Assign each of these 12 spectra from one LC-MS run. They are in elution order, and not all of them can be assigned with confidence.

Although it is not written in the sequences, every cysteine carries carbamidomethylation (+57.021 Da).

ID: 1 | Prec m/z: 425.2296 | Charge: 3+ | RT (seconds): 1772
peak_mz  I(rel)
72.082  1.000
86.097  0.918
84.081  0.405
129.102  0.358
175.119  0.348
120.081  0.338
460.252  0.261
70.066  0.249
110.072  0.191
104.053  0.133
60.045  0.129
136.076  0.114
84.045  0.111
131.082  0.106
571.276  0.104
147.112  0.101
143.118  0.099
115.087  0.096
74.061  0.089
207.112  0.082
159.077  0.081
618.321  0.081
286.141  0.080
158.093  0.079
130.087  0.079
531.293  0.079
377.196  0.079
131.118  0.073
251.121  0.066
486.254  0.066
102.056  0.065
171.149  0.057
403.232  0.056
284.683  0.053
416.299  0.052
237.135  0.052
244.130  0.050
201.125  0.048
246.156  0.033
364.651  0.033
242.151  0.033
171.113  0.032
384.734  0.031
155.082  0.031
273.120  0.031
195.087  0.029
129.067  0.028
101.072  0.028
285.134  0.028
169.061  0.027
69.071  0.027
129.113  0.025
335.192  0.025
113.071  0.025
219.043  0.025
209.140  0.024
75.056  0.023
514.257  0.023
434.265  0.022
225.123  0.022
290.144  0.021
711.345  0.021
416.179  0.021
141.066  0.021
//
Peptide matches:
  DKELVASAGLDR	almost certain, 99%
Formula: C53H92N16O20; Theoretical neutral mass: 1272.6674 Da; Bond coverage: 8 of 11
Peak labels:
60.05  S immonium
72.08  V immonium
84.05  E-H2O immonium
84.08  K-NH3 immonium
86.10  L/I immonium
101.07  internal AG-CO
102.06  E immonium
129.07  internal AG
129.11  R immonium
131.08  internal AS-CO
141.07  internal AS-H2O
143.12  internal VA-CO
158.09  y1-NH3+
159.08  internal AS
171.11  internal VA
175.12  y1+
242.15  internal AGL
244.13  b2+
273.12  y2-NH3+
286.14  internal GLD
290.14  y2+
403.23  y3+
460.25  y4+
486.25  b4+
514.26  y5-NH3+
531.29  y5+
618.32  y6+

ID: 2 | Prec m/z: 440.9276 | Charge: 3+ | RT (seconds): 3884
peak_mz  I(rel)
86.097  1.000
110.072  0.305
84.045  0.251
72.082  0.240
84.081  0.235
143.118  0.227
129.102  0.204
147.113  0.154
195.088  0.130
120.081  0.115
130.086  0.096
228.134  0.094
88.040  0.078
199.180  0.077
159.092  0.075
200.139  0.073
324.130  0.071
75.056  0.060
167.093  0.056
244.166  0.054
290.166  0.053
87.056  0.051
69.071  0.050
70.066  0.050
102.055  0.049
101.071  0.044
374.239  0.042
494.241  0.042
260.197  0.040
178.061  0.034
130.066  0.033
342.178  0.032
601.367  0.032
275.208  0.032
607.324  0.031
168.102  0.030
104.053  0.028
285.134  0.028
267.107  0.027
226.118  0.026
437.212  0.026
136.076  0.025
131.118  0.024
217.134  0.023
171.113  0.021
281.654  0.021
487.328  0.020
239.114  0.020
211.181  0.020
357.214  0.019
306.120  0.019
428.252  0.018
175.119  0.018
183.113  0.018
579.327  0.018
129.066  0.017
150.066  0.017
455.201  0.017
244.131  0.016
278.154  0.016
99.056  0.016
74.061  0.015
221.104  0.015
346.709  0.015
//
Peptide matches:
  GIGHEIININLK	almost certain, 99%
Formula: C59H101N17O17; Theoretical neutral mass: 1319.7561 Da; Bond coverage: 9 of 11
Peak labels:
74.06  y1++
84.05  E-H2O immonium
84.08  K-NH3 immonium
86.10  L/I immonium
87.06  N immonium
102.06  E immonium
110.07  H immonium
129.10  y1-H2O+
130.09  y1-NH3+
143.12  a2+
147.11  y1+
167.09  internal GH-CO
171.11  b2+
195.09  internal GH
200.14  a3+
228.13  b3+
239.11  internal HE-CO
244.17  y4++
260.20  y2+
267.11  internal HE
306.12  internal GHE-H2O
324.13  internal GHE
342.18  internal NIN
357.21  y3-NH3+
374.24  y3+
437.21  internal IGHE
487.33  y4+
494.24  b5+
579.33  b11-NH3++
601.37  y5+
607.32  b6+

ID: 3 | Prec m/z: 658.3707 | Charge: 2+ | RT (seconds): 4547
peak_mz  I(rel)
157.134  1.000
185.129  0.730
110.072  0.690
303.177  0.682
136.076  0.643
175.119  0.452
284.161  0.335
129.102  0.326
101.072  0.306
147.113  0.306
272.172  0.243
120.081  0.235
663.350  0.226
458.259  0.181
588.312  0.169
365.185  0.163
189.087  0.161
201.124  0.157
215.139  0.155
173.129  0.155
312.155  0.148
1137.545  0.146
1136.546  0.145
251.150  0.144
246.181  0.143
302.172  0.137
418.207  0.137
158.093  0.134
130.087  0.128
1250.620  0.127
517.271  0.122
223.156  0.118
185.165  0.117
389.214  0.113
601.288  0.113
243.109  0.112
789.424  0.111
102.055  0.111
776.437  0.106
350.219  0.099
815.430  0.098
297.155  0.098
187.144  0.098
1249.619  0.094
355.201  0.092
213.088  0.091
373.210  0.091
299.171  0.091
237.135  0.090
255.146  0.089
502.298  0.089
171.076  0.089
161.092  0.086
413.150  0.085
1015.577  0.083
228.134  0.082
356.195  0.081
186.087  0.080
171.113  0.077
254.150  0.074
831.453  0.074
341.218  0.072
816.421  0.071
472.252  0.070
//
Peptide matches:
  LALNQIGQISMK	highly likely, 90%
Formula: C57H102N16O17S; Theoretical neutral mass: 1314.7330 Da; Bond coverage: 5 of 11
Peak labels:
101.07  Q immonium
129.10  y1-H2O+
130.09  y1-NH3+
147.11  y1+
157.13  a2+
185.13  b2+
299.17  internal ALN
356.20  internal LNQ
365.19  y3+
663.35  y6+
776.44  y7+
Looks chimeric with: LASTLVHLGEYQAAVDGAR (3+), giving y1+ 175.12, y3+ 303.18, b4+ 373.21, y4+ 418.21, y5+ 517.27, y6+ 588.31, y12+ 1249.62

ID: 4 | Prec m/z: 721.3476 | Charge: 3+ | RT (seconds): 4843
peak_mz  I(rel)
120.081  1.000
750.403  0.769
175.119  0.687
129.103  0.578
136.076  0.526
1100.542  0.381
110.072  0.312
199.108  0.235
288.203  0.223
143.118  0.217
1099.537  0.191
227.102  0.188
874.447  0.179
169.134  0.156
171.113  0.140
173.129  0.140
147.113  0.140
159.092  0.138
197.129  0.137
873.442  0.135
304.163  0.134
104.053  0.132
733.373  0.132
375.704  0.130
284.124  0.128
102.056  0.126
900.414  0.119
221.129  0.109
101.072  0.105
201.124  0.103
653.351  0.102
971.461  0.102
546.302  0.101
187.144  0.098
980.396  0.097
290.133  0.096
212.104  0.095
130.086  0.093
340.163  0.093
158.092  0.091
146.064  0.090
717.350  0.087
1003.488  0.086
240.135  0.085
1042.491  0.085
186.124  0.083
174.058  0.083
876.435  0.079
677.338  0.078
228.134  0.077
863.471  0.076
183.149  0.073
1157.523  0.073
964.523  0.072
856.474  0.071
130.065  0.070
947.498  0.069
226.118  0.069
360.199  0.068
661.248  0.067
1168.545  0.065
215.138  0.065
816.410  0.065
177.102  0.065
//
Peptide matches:
  (ac)-MDDKEYVGFATLPNQVHR	highly likely, 90%
Formula: C95H144N26O30S; Theoretical neutral mass: 2161.0262 Da; Bond coverage: 8 of 17
Peak labels:
101.07  Q immonium
102.06  E immonium
104.05  M immonium
110.07  H immonium
120.08  F immonium
136.08  Y immonium
146.06  a1+
158.09  y1-NH3+
174.06  b1+
175.12  y1+
187.14  internal TL-CO
197.13  internal TL-H2O
212.10  internal PN
215.14  internal TL
228.13  internal QV
304.16  internal VGF
340.16  internal PNQ
375.70  y6++
653.35  y5+
661.25  b5+
733.37  y6-NH3+
750.40  y6+
863.47  y7+
947.50  y8-NH3+
964.52  y8+
980.40  b8+

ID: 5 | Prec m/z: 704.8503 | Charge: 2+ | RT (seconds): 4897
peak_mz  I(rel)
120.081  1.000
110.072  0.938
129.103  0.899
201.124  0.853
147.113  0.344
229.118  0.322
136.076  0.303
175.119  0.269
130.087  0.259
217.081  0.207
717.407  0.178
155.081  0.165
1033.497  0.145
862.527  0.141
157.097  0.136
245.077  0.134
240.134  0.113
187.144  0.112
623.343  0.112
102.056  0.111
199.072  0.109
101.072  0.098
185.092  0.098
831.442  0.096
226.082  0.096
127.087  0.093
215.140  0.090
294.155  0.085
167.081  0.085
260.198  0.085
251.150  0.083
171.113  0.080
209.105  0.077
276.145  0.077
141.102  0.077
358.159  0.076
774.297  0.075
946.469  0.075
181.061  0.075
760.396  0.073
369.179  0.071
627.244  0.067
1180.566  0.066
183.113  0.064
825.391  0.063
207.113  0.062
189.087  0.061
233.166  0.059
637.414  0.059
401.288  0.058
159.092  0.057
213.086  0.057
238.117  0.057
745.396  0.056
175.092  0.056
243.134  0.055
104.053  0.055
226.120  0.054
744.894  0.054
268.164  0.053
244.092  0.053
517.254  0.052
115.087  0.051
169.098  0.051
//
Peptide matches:
  DLFSDAHSEFLK	almost certain, 99%
Formula: C64H93N15O21; Theoretical neutral mass: 1407.6670 Da; Bond coverage: 8 of 11
Peak labels:
102.06  E immonium
110.07  H immonium
120.08  F immonium
129.10  y1-H2O+
130.09  y1-NH3+
147.11  y1+
189.09  internal SE-CO
199.07  internal SE-H2O
201.12  a2+
209.11  internal AH
217.08  internal SE
229.12  b2+
260.20  y2+
517.25  y9++
623.34  y5+
760.40  y6+
831.44  y7+
946.47  y8+
1033.50  y9+
1180.57  y10+

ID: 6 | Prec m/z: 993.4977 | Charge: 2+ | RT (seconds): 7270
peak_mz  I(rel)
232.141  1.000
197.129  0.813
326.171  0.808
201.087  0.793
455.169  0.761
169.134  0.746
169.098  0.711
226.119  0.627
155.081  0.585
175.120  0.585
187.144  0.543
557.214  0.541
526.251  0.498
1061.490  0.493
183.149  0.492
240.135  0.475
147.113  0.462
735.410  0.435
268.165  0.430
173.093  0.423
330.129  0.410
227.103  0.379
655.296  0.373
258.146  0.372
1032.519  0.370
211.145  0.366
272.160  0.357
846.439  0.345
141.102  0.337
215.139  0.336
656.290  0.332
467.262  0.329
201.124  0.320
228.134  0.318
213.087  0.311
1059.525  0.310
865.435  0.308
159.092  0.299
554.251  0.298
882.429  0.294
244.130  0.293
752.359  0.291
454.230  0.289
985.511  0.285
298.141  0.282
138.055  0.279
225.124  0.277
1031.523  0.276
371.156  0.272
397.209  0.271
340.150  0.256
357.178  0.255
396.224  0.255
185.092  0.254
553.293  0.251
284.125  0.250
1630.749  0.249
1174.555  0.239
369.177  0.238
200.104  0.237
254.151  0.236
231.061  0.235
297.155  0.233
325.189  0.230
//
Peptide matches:
  TLGAAAAGPELAELQEMWK	about even, 60%
  GPAASAARGPSPSAASAAWFR	less likely, 5%
Another sequence also explains some of the peaks.
Peak labels (first sequence):
147.11  y1+
159.09  W immonium
187.14  a2+
197.13  b2-H2O+
215.14  b2+
254.15  b3-H2O+
272.16  b3+
325.19  b4-H2O+
396.22  b5-H2O+
467.26  b6-H2O+

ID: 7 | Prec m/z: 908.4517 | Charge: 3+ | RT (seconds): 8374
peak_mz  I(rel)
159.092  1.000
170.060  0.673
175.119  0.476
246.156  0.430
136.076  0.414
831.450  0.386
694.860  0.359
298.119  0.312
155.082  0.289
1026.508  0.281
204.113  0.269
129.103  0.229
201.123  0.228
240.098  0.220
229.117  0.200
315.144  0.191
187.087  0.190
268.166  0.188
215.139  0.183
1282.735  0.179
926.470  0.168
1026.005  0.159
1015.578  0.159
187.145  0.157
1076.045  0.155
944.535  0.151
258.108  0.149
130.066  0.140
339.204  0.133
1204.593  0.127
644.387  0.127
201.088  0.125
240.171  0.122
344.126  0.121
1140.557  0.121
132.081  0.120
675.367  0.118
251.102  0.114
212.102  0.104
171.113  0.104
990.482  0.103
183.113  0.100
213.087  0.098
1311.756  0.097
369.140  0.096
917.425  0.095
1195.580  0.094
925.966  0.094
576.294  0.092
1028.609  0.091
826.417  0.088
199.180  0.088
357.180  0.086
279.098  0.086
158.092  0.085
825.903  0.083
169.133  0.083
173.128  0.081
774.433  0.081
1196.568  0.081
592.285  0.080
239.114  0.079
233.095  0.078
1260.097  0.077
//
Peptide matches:
  TLYPGQGNNSYVFPGIALGVVACGLR	highly likely, 90%
Formula: C123H191N33O35S; Theoretical neutral mass: 2722.3901 Da; Bond coverage: 9 of 25
Peak labels:
136.08  Y immonium
158.09  y1-NH3+
175.12  y1+
187.15  a2+
215.14  b2+
268.17  internal PGI
339.20  internal PGIA
576.29  y5+
675.37  y6+
774.43  y7+
831.45  y8+
944.54  y9+
1015.58  y10+
1282.74  y13+

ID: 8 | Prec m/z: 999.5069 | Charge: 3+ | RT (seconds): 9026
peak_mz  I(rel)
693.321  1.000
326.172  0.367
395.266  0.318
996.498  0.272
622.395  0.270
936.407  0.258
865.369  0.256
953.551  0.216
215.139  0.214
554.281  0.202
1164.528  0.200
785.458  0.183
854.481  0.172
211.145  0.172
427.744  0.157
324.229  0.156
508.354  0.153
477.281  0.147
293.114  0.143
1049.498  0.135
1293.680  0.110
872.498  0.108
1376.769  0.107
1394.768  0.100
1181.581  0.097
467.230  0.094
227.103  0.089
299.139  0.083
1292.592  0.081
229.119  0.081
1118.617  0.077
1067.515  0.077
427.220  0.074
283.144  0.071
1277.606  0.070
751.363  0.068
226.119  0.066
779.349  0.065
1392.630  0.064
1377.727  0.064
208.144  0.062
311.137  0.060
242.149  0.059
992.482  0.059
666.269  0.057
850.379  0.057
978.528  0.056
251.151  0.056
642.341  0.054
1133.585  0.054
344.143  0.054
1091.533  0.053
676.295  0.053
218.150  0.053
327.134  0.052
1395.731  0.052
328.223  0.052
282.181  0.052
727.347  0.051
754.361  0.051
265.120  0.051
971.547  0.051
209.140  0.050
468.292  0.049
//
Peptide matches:
  TLLETLLGHSLDTPLDIDIAGDPEYER	highly likely, 90%
Formula: C132H210N32O47; Theoretical neutral mass: 2995.5026 Da; Bond coverage: 11 of 26
Peak labels:
215.14  b2+
242.15  internal IAG
326.17  internal PLD
328.22  b3+
344.14  internal DID
427.22  internal LDTP
467.23  y3+
554.28  internal PLDID
676.30  y5-NH3+
693.32  y5+
865.37  y7+
936.41  y8+
1049.50  y9+
1164.53  y10+
1277.61  y11+
1392.63  y12+
1394.77  b13+

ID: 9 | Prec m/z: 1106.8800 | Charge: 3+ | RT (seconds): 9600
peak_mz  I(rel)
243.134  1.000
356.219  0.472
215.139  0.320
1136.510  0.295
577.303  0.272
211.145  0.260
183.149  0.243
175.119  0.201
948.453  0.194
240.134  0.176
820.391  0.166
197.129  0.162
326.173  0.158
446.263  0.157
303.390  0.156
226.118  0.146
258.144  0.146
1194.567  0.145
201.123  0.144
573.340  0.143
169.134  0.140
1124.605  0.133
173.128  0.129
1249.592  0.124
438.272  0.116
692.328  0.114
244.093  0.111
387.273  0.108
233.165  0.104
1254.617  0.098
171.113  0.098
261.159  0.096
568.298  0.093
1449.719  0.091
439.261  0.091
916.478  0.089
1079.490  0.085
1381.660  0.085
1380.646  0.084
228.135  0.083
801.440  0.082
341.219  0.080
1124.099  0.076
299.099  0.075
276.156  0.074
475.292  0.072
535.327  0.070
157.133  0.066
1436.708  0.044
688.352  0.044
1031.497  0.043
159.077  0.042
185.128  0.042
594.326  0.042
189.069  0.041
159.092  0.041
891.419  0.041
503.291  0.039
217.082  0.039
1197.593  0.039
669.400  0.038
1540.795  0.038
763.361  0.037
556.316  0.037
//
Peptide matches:
  LELFPVELEKDSEGLGISIIGMGAGADMGLEK	highly likely, 90%
Formula: C146H240N34O49S2; Theoretical neutral mass: 3317.6775 Da; Bond coverage: 15 of 31
Peak labels:
169.13  internal PV-CO
171.11  internal GL
173.13  internal IS-CO
189.07  internal GM
197.13  internal PV
201.12  internal IS
215.14  a2+
217.08  internal SE
228.14  internal GLG
233.17  internal LF-CO
243.13  b2+
244.09  internal GAD
258.14  y2-H2O+
261.16  internal LF
276.16  y2+
326.17  internal PVE
341.22  internal GLGI
356.22  b3+
446.26  y4+
475.29  a4+
503.29  b4+
568.30  internal PVELE
577.30  y5+
692.33  y6+
763.36  y7+
820.39  y8+
891.42  y9+
948.45  y10+
1079.49  y11+
1136.51  y12+
1249.59  y13+
1449.72  y15+

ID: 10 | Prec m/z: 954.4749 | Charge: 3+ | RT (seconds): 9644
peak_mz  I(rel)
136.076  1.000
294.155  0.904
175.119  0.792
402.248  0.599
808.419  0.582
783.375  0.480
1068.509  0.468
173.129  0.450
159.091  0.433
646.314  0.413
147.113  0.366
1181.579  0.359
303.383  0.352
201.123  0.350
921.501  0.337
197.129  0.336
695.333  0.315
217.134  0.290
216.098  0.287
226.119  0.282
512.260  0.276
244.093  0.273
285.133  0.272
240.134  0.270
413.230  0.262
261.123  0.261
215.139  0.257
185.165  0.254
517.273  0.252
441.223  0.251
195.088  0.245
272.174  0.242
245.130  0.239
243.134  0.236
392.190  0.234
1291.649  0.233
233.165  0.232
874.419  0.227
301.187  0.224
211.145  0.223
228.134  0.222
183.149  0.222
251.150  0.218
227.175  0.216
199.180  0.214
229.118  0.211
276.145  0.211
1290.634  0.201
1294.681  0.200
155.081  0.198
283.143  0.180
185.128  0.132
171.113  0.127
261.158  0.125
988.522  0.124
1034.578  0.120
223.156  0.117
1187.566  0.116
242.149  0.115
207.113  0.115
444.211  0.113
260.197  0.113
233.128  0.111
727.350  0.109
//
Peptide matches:
  HLDLSELILVGNPFTCSCDIMWIK	highly likely, 90%
Formula: C128H201N31O37S3; Theoretical neutral mass: 2860.3962 Da; Bond coverage: 8 of 23
Peak labels:
147.11  y1+
159.09  W immonium
223.16  a2+
240.13  b4++
251.15  b2+
260.20  y2+
695.33  b6+
808.42  b7+
921.50  b8+
1034.58  b9+

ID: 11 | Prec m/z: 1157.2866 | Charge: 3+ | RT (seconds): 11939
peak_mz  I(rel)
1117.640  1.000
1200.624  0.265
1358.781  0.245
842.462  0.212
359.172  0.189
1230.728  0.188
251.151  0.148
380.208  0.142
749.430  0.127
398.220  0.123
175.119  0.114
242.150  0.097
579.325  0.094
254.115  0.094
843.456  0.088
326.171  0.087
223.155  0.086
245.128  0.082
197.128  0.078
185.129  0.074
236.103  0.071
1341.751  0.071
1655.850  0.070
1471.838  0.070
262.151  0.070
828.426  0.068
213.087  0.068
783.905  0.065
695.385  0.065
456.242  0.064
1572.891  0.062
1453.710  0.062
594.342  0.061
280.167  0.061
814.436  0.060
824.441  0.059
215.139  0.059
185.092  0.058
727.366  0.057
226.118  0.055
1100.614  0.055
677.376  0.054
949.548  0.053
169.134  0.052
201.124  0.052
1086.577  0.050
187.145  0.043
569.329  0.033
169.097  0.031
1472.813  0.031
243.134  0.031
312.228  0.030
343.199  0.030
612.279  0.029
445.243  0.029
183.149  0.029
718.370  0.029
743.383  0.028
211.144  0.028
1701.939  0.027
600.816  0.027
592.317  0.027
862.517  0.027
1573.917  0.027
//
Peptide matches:
  HIFPVTFPFNPSSLALETIQIPASLGLGFISR	almost certain, 99%
Formula: C165H253N39O43; Theoretical neutral mass: 3468.8809 Da; Bond coverage: 19 of 31
Peak labels:
169.10  internal PA
169.13  internal PV-CO
175.12  y1+
183.15  internal IP-CO
185.09  internal PS
185.13  internal LA
187.15  internal TI-CO
197.13  internal PV
201.12  internal VT
211.14  internal IP
215.14  internal TI
223.16  a2+
242.15  internal IQ
243.13  internal LE
245.13  y2-NH3+
251.15  b2+
262.15  y2+
343.20  internal TIQ
359.17  internal PFN
380.21  b3-H2O+
398.22  b3+
445.24  internal FPVT
569.33  internal PSSLAL
579.33  y5+
594.34  b5+
600.82  b10++
677.38  b6-H2O+
695.39  b6+
727.37  b13-H2O++
749.43  y7+
783.91  b14-H2O++
824.44  b7-H2O+
828.43  b15++
842.46  b7+
862.52  y8+
949.55  y9+
1086.58  b9+
1100.61  y11-NH3+
1117.64  y11+
1200.62  b10+
1230.73  y12+
1341.75  y13-NH3+
1358.78  y13+
1453.71  b13-H2O+
1572.89  y15+
1655.85  b15+
1701.94  y16+

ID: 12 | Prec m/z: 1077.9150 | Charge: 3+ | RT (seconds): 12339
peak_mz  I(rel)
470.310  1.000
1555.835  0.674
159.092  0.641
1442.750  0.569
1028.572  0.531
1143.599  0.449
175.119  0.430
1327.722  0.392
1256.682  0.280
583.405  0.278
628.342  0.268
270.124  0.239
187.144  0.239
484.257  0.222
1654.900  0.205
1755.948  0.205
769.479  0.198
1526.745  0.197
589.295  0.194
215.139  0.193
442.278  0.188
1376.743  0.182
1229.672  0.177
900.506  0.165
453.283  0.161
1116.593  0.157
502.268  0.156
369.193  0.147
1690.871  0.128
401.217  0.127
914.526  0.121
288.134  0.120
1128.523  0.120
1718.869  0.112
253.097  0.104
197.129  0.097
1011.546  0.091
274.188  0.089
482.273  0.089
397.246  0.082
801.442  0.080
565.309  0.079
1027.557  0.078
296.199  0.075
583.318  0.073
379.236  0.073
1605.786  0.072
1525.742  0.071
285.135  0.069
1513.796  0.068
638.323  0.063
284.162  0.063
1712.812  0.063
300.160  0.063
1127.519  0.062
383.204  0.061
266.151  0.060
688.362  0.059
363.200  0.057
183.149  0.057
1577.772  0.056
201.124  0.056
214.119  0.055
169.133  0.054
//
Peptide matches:
  IPDRPYSLFEGMAGAIHFLSDILVPETSR	highly likely, 90%
Formula: C147H227N37O43S; Theoretical neutral mass: 3230.6434 Da; Bond coverage: 13 of 28
Peak labels:
175.12  y1+
183.15  a2+
363.20  y3+
482.27  b4+
589.30  y5+
638.32  b11++
688.36  y6+
801.44  y7+
914.53  y8+
1011.55  y9-H2O+
1116.59  y10+
1229.67  y11+
1376.74  y12+
1513.80  y13+
1577.77  a15+
1605.79  b15+
1690.87  a16+
1718.87  b16+

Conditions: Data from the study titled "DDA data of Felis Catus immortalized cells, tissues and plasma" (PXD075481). Species of origin: Felis catus. Conditions of this sample: material: brain tissue; health: healthy. Digested with trypsin. Measured on Q Exactive HF (HCD).